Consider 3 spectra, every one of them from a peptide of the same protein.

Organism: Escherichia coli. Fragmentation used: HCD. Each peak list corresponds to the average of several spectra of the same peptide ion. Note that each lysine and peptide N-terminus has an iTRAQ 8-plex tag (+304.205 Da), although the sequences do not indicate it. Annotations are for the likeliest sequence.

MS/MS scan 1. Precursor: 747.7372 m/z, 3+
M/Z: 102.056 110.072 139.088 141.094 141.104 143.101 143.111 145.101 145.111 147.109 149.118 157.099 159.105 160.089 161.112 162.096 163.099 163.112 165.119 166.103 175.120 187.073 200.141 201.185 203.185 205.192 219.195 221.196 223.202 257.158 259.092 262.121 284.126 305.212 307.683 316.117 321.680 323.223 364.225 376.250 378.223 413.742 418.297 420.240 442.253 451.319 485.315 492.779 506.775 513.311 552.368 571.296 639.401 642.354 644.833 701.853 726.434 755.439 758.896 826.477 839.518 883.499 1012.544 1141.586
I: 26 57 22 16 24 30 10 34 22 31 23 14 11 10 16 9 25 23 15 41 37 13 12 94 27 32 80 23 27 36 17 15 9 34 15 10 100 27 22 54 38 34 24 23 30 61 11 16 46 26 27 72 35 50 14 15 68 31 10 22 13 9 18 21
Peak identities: 451.319 = y1 +K, 552.368 = y2 +T, 639.401 = y3 +S, 726.434 = y4 +S, 839.518 = y5 +L, 376.250 = b1 +A, 513.311 = b2 +H, 257.158 = b2²⁺, 642.354 = b3 +E, 321.680 = b3²⁺, 755.439 = b4 +I, 378.223 = b4²⁺, 826.477 = b5 +A, 413.742 = b5²⁺, 883.499 = b6 +G, 442.253 = b6²⁺, 1012.544 = b7 +E, 506.775 = b7²⁺, 1141.586 = b8 +E, 571.296 = b8²⁺, 644.833 = b9²⁺ +F, 701.853 = b10²⁺ +N, 485.315 = a2, 187.073 = int. GE, 259.092 = int. EE, 262.121 = int. FN, 316.117 = int. GEE, 102.056 = imm. E, 110.072 = imm. H, 305.212 = intact tag
Best candidate: AHEIAGEEFNLSSTK
Match confidence: 99%

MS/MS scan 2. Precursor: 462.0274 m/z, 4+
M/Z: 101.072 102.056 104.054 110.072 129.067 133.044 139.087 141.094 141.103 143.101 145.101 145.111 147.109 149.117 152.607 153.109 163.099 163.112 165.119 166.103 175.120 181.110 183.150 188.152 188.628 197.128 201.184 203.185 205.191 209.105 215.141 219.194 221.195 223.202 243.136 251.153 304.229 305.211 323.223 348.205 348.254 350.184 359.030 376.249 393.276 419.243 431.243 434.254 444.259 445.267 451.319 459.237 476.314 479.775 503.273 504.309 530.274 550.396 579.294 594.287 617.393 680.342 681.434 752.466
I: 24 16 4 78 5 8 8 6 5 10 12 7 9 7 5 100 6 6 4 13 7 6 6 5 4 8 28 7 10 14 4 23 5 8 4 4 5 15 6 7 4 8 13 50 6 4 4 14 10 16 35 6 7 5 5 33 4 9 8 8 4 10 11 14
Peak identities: 451.319 = y1 +K, 681.434 = y3 +MV, 752.466 = y4 +A, 445.267 = y5²⁺ +H, 376.249 = b1 +A, 504.309 = b2 +Q, 617.393 = b3 +I, 348.254 = a1, 476.314 = a2, 348.205 = int. PLH, 419.243 = int. PLHA, 101.072 = imm. Q, 102.056 = imm. E, 104.054 = imm. M, 110.072 = imm. H, 305.211 = intact tag
Best candidate: AQIEPLHAMVK
Match confidence: 99%

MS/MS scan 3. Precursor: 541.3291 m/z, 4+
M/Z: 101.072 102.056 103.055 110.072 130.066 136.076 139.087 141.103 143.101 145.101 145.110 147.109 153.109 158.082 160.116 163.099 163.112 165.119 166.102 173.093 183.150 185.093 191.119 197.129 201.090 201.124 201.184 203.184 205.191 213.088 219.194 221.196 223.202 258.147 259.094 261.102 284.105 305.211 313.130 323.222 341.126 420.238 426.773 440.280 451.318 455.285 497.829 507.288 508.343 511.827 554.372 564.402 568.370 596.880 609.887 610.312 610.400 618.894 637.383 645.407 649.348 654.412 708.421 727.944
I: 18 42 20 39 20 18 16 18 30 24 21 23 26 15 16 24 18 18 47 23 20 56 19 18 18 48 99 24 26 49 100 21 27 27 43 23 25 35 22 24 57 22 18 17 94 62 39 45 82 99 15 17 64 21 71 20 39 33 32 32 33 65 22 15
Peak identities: 451.318 = y1 +K, 508.343 = y2 +G, 637.383 = y3 +E, 708.421 = y4 +A, 420.238 = b1 +D, 426.773 = b2²⁺ +K, 455.285 = b3²⁺ +G, 511.827 = b4²⁺ +L, 568.370 = b5²⁺ +L, 618.894 = b6²⁺ +T, 654.412 = b7²⁺ +A, 727.944 = b8²⁺ +F, 609.887 = b6-H2O²⁺, 645.407 = b7-H2O²⁺, 102.056 = imm. E, 305.211 = intact tag, 610.400 = b6-H2O²⁺ M+1
Best candidate: DKGLLTAFAEGK
Match confidence: 99%

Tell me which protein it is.
DNA polymerase I (polA, P00582).

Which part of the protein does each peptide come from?
AQIEPLHAMVK (90-100), AHEIAGEEFNLSSTK (570-584), DKGLLTAFAEGK (720-731).

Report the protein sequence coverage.
38 of 928 residues (4%).